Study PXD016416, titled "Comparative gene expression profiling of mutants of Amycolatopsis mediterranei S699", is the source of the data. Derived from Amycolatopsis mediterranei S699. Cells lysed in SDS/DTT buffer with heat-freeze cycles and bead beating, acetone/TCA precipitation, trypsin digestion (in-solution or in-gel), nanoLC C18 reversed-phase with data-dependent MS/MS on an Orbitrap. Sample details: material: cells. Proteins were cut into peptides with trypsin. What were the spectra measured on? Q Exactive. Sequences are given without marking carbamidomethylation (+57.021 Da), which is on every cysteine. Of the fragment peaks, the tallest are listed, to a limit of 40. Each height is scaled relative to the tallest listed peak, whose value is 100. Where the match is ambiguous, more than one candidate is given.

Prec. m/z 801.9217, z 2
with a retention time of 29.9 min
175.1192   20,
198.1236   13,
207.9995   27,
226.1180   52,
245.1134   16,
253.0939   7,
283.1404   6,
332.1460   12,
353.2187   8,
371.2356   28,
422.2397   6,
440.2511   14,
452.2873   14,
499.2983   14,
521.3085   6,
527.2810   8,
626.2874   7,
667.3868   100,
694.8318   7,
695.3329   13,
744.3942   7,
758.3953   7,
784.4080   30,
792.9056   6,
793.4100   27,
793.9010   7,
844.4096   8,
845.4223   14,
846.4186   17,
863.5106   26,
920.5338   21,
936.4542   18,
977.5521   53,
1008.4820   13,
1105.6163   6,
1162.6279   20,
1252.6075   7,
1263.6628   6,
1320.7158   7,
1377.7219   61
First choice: PQGGTGQGGPVPAGAPVR (confidence 99%)
Mods: none | Matched intensity: 68% | Bond coverage: 12 of 17 | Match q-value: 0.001 | Source protein: MoxR-like ATPase (RAM_25205, A0A9R0NZL5) | Order not fixed by the main ion series: P1-Q2, P10-V11, P12-A13, G14-A15, P16-V17
Fragment annotation:
mz,ion
175.1192,y1
371.2356,y3
499.2983,y5
667.3868,y7
863.5106,y9
920.5338,y10
977.5521,y11
1105.6163,y12
1162.6279,y13
1263.6628,y14
1320.7158,y15
1377.7219,y16
226.1180,b2
283.1404,b3
626.2874,b7
936.4542,b11
744.3942,y17-H2O++
198.1236,a2
792.9056,parent-H2O++
793.4100,parent-NH3++
422.2397,int(PVPAG)